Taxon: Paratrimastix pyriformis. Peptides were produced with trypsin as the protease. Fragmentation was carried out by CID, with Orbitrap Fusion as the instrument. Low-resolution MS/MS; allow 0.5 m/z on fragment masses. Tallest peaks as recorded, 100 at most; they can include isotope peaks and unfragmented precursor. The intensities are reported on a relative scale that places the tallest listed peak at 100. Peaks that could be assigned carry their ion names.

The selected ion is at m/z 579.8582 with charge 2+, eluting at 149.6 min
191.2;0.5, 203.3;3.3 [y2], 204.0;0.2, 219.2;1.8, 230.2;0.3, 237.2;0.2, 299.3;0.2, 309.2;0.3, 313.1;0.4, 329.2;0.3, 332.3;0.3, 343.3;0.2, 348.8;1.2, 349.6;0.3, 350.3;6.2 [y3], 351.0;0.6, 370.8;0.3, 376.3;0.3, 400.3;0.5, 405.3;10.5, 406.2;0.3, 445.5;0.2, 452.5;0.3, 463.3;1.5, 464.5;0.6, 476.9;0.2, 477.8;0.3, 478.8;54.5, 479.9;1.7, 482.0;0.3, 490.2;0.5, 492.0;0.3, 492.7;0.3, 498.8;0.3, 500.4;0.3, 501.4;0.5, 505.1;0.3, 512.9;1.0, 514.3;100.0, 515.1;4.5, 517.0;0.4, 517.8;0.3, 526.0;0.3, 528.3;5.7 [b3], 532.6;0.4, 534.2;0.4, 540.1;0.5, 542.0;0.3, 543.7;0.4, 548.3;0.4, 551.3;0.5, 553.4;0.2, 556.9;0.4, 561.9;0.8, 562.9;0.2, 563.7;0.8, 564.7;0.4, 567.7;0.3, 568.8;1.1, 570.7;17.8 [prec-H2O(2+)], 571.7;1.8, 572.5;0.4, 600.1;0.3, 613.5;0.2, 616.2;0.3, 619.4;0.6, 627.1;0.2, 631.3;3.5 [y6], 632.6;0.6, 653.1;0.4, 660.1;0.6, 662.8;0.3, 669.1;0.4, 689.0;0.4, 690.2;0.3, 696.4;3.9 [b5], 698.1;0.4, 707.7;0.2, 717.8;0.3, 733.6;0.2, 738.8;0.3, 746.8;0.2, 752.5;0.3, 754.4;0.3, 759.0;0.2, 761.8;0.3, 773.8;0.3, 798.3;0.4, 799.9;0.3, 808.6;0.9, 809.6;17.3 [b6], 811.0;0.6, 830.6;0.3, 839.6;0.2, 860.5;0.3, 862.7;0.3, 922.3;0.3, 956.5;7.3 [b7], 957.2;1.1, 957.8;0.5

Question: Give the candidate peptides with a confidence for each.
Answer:
1. [TMT6plex]-VAQPALFAL (99%)

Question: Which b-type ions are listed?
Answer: b3, b5, b6 and b7.

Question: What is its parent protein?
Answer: Highly reducing polyketide synthase sdnO (PAPYR_8743, A0ABQ8UFG9), residues 668 to 676.

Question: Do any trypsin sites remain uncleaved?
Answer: No missed cleavages.

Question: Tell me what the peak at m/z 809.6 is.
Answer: The identity of the m/z 809.6 peak is b6: the first 6 residues (VAQPAL), charge 1+.